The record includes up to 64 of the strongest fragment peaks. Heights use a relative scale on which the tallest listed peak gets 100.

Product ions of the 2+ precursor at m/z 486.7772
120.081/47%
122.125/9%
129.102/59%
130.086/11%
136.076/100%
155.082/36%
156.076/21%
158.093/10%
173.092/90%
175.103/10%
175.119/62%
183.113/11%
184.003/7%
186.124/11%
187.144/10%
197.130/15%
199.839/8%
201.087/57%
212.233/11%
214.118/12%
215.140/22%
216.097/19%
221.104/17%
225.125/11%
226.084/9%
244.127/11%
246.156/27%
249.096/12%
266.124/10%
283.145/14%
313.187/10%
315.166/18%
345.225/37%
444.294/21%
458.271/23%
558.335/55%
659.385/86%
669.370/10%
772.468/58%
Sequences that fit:
1. AELTNVVAR (confident)
Error: -0.2 ppm
Bond coverage: 7 of 8
From protein: Coagulation factor 5/8 type domain-containing protein (PROFUN_04902, A0A2P6NF65)
Protein positions: 937-945
Species: Planoprotostelium fungivorum
Observed mass: 971.540 Da
Annotation: 175.119 is y1 | 246.156 is y2 | 345.225 is y3 | 444.294 is y4 | 558.335 is y5 | 659.385 is y6 | 772.468 is y7 | 201.087 is b2 | 158.093 is y1-NH3 | 173.092 is a2 | 186.124 is int(NV-CO) | 187.144 is int(LT-CO) | 197.130 is int(LT-H2O) | 214.118 is int(NV) | 215.140 is int(LT) | 216.097 is int(TN) | 313.187 is int(NVV) | 315.166 is int(TNV)

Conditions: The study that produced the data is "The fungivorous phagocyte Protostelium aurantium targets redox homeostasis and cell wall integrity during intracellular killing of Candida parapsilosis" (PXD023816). The study's record names Lodderomyces parapsilosis and Planoprotostelium fungivorum. Protein cleavage by trypsin. Acquired on Q Exactive HF.